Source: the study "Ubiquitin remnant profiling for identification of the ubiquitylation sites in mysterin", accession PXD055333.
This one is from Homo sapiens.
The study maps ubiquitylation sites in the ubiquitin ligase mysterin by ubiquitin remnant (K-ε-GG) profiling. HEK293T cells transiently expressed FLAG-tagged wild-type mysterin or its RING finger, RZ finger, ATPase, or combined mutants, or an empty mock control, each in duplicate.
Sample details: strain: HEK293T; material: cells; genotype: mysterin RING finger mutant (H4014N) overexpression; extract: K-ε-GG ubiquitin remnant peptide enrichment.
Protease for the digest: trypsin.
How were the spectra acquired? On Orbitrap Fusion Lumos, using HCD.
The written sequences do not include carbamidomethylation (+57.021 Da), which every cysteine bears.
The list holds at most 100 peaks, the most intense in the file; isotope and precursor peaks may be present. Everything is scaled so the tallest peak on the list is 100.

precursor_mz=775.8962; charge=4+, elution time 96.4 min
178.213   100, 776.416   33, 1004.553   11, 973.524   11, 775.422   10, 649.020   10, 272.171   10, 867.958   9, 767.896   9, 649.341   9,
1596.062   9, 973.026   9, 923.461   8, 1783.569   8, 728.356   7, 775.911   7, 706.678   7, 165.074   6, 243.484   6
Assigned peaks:
ion	m/z
y8	1004.553
y12 2+	767.896
y14 2+ +SL	867.958
y16 2+ +PL	973.026
y16 3+	649.020
y16 2+ M+1	973.524
Best hit: YK[GG]YSAVDTNPLSLYVMHPFWNTIVK
Probability correct: 0.60
Precursor neutral mass: 3099.556 Da